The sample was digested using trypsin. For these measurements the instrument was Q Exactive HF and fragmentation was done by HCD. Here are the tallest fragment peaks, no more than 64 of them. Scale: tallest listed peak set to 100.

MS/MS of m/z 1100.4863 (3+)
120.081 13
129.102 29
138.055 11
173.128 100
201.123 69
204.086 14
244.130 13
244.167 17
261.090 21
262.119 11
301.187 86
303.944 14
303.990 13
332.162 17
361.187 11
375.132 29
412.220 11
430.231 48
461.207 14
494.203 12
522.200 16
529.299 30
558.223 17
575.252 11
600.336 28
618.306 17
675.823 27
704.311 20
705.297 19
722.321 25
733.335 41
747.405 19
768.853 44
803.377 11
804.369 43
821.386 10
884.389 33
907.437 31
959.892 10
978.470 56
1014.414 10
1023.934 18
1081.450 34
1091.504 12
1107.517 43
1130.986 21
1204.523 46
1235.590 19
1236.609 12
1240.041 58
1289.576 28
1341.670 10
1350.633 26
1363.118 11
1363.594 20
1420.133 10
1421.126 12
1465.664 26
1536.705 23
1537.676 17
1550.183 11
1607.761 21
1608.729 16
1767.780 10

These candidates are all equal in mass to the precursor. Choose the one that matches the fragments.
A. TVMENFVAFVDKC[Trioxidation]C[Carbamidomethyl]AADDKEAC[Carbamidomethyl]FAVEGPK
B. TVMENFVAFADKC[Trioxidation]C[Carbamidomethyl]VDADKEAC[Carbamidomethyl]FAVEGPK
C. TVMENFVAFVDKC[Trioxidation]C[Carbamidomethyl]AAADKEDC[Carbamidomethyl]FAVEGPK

The answer is TVMENFVAFVDKC[Trioxidation]C[Carbamidomethyl]AADDKEAC[Carbamidomethyl]FAVEGPK, option A.

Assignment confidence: 90%
Annotation: [(244.167, "y2"), (301.187, "y3"), (430.231, "y4"), (529.299, "y5"), (600.336, "y6"), (747.405, "y7"), (907.437, "y8"), (978.470, "y9"), (1107.517, "y10"), (1235.590, "y11"), (618.306, "y11++"), (1350.633, "y12"), (675.823, "y12++"), (1465.664, "y13"), (733.335, "y13++"), (1536.705, "y14"), (768.853, "y14++"), (1607.761, "y15"), (804.369, "y15++"), (1767.780, "y16"), (884.389, "y16++"), (959.892, "y17++"), (1023.934, "y18++"), (1081.450, "y19++"), (1130.986, "y20++"), (1204.523, "y21++"), (1240.041, "y22++"), (1289.576, "y23++"), (1363.118, "y24++"), (1420.133, "y25++"), (1550.183, "y27++"), (201.123, "b2"), (332.162, "b3"), (461.207, "b4"), (575.252, "b5"), (722.321, "b6"), (821.386, "b7"), (129.102, "y1-H2O"), (412.220, "y4-H2O"), (558.223, "b5-NH3"), (704.311, "b6-H2O"), (705.297, "b6-NH3"), (803.377, "b7-H2O"), (173.128, "a2"), (244.130, "int. DK"), (261.090, "int. ME"), (262.119, "int. NF"), (361.187, "int. NFV"), (375.132, "int. MEN"), (522.200, "int. MENF"), (120.081, "imm F")]